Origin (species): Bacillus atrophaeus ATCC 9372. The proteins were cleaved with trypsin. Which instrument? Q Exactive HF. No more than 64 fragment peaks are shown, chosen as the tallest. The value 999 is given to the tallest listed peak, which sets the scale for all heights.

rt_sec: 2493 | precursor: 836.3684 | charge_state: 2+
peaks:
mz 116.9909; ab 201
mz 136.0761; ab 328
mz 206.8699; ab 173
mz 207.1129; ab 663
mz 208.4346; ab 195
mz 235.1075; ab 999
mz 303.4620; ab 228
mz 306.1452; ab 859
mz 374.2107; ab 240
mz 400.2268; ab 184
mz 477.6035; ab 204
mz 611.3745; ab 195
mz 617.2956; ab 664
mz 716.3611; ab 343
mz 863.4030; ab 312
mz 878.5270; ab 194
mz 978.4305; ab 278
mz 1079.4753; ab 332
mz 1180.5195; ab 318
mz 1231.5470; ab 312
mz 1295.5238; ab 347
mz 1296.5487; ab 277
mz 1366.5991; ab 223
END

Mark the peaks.
374.2107 = y3, 617.2956 = y5, 716.3611 = y6, 863.4030 = y7, 978.4305 = y8, 1079.4753 = y9, 1180.5195 = y10, 1366.5991 = y12, 235.1075 = b2, 306.1452 = b3, 1231.5470 = y11-64, 207.1129 = a2, 136.0761 = immonium Y

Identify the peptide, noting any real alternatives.
1. AYAADTTDM[+15.9949]VNEAQR (very strong, 99%)

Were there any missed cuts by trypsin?
No missed cleavages.

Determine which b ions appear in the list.
b2 and b3.